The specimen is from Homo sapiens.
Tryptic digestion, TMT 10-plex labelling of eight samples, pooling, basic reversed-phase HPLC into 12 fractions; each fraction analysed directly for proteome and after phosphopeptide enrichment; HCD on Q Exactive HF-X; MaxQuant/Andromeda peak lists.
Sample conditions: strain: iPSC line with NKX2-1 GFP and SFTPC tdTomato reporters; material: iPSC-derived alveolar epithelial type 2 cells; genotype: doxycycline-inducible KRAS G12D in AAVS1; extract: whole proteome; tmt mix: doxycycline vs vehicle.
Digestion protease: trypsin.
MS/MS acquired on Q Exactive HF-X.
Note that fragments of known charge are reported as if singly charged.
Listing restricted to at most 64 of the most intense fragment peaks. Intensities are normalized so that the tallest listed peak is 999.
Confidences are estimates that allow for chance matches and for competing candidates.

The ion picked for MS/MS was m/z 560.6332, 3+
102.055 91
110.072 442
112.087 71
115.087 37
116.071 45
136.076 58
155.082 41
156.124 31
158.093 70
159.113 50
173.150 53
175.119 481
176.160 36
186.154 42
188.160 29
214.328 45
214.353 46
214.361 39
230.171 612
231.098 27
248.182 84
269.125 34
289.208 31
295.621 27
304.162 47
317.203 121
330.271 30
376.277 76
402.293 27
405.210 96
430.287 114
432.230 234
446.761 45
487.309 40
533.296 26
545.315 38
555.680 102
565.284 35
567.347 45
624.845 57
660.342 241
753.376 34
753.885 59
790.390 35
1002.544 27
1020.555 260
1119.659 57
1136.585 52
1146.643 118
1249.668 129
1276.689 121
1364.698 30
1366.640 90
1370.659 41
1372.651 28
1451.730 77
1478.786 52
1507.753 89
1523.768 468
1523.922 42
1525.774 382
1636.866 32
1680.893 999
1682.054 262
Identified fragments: 102.055 E immonium, 112.087 R-NH3 immonium, 158.093 y1-NH3, 175.119 y1, 230.171 intact tag, 289.208 a1, 304.162 y2, 317.203 b1, 405.210 y3, 432.230 b2, 545.315 b3, 660.342 b4, 1002.544 y6-H2O, 1020.555 y6, 1146.643 b6
Leading candidate: [+229.1629]-SDLDEK[+229.1629]ETER
Confidence: confident
PTMs: a TMT 6/10/11-plex tag on the N-terminus and a TMT 6/10/11-plex tag on K6; Chemical formula: C64[13C]8H120N16[15N]2O27; Calculated monoisotopic mass: 1678.8779 Da; Cleavages seen: 8 of 9; Species: Homo sapiens